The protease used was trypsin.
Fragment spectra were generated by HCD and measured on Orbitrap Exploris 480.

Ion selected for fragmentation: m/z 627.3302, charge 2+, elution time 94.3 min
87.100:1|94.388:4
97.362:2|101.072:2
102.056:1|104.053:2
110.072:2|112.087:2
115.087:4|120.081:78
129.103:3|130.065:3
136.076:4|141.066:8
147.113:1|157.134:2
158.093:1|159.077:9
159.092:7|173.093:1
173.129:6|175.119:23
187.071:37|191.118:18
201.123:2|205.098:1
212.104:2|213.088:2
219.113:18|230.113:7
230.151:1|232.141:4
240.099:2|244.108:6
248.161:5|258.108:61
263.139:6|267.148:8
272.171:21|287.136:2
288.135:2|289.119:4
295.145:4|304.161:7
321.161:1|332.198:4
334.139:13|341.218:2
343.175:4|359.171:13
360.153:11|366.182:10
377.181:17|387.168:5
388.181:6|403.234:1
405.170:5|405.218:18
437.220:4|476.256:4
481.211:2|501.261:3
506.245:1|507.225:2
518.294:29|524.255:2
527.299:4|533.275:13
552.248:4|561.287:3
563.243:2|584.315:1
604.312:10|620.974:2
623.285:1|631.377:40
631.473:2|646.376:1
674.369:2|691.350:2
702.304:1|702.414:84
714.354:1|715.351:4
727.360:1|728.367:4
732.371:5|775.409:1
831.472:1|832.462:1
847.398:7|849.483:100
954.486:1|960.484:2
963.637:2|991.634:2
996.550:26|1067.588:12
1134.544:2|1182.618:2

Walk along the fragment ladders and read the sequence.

Taking the precursor at m/z 627.3302 with its charge of 2+, we get a neutral mass of 1252.646 Da.

y series, C-terminal end first, starting from the mass of water plus a proton (19.018):
y1 175.119: +156.101 = R
y2 304.161: +129.042 = E
y4 518.294: +214.133 = a gap consistent with L/I + T
y5 631.377: +113.083 = L/I
y6 702.414: +71.037 = A
y7 849.483: +147.069 = F
y8 996.550: +147.067 = F
y9 1067.588: +71.038 = A
y10 1182.618: +115.030 = D
From the end of the y ladder to the whole peptide (MH+): 71.04 = A

Take a proton (1.007) as the start and read the b series from the N-terminus:
b? 187.071: +186.064 = a gap consistent with W, or A + D, or E + G
b? 258.108: +71.037 = A
b? 552.248: +294.140 = tentatively F + F
b? 623.285: +71.037 = A

So far the sequence reads ADAFFAL{214.133}ER, with masses in place of the unread parts. L stands for leucine or isoleucine, which have the same mass.

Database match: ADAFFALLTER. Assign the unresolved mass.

The gap of 214.133 is LT, calculated 214.132.
Its calculated mass is 1252.645 Da, and the precursor gives 1252.646.

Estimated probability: 0.99
Assignments: 849.483: y7 | 702.414: y6 | 120.081: immonium F | 258.108: b3 | 631.377: y5 | 187.071: b2 | 518.294: y4 | 996.550: y8 | 175.119: y1 | 191.118: int. AF-CO | 219.113: int. AF | 334.139: int. DAF | 1067.588: y9 | 366.182: int. AFF | 159.077: a2 | 267.148: int. FF-CO | 230.113: a3 | 304.161: y2 | 388.181: y3-NH3 | 387.168: b4-H2O | 295.145: int. FF | 332.198: int. FAL | 437.220: int. AFFA | 552.248: b5 | 240.099: b3-H2O | 112.087: immonium R-NH3 | 481.211: int. DAFF | 287.136: y2-NH3 | 1182.618: y10 | 102.056: immonium E | 623.285: b6 | 158.093: y1-NH3 | 831.472: y7-H2O | 832.462: y7-NH3